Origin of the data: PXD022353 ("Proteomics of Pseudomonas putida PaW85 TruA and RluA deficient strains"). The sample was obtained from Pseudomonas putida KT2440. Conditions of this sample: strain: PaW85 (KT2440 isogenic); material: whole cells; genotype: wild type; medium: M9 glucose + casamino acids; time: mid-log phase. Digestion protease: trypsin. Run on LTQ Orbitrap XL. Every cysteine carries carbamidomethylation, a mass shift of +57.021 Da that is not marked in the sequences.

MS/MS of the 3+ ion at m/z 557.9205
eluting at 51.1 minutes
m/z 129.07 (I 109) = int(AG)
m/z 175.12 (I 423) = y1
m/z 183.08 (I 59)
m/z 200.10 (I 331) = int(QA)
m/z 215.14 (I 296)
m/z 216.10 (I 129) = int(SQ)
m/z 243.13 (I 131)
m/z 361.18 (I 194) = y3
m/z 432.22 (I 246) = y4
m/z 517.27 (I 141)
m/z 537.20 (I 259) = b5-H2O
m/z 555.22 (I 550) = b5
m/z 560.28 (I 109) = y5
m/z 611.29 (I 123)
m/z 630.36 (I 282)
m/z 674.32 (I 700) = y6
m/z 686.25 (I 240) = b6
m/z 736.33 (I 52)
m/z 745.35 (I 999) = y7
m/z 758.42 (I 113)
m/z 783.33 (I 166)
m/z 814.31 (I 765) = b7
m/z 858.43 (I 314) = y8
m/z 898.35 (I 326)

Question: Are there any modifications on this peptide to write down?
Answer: No reportable modification.

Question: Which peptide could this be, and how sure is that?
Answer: HSQDSMQIANQAGER
Conf.: 0.99